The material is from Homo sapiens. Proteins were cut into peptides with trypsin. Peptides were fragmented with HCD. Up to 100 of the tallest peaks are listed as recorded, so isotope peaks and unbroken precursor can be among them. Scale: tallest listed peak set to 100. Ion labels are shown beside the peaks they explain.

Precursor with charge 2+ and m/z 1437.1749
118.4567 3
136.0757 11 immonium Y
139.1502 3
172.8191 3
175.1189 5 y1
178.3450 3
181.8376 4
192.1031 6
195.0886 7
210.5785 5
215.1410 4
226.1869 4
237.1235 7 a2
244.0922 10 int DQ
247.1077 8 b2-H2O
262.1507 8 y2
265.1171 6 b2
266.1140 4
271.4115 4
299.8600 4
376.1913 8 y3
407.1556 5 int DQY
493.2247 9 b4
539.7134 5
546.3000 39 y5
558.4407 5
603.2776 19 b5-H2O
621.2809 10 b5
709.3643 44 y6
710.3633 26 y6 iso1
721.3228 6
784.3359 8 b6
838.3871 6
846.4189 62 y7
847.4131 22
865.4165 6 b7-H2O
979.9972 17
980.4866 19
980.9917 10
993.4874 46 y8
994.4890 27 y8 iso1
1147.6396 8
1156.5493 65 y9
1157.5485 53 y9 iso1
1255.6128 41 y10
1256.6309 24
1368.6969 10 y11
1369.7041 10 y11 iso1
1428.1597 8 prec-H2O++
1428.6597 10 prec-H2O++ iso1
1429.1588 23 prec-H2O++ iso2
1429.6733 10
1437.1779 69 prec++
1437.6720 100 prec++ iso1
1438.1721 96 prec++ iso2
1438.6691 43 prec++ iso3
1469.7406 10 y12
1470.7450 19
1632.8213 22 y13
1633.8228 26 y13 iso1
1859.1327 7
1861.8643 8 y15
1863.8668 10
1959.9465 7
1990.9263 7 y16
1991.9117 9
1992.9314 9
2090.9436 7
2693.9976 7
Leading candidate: YTLDQYVENDYTIVYFHYGLNSR - 0.99
Modifications: none
Calculated monoisotopic mass: 2872.3344 Da
Error: +0.3 ppm
Share of listed intensity explained: 79%
Bonds covered: 18 of 22
From protein: Rho GTPase-activating protein 8 (ARHGAP8, P85298)
Order not shown by the fragments: Y1-T2, L3-D4, N9-D10, G19-L20